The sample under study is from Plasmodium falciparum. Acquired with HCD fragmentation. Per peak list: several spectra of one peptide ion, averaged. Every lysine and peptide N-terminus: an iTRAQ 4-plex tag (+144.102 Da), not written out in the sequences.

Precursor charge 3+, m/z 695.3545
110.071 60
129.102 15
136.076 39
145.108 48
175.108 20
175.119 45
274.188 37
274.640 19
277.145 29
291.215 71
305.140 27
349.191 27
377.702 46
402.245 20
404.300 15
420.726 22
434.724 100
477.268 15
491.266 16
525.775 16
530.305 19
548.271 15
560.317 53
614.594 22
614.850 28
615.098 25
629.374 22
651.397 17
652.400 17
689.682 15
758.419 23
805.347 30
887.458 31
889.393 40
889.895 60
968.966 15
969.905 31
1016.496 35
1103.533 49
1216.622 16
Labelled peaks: 175.12: y1 +R; 402.25: y3 +NI; 530.31: y4 +Q; 629.37: y5 +V; 758.42: y6 +E; 887.46: y7 +E; 1016.50: y8 +E; 1103.53: y9 +S; 1216.62: y10 +L; 560.32: b4; 349.19: b5++ +H; 377.70: b6++ +G; 434.72: b7++ +N; 491.27: b8++ +L; 525.78: b9-H2O++; 689.68: precursor-NH3+++; 110.07: H immonium; 145.11: cleaved tag
ID: STINHGNLSEEEVQNIR - 0.99
Modifications: only the fixed ones; Formula: C83[13C]3H142N27[15N]O32; Monoisotopic mass: 2083.0416 Da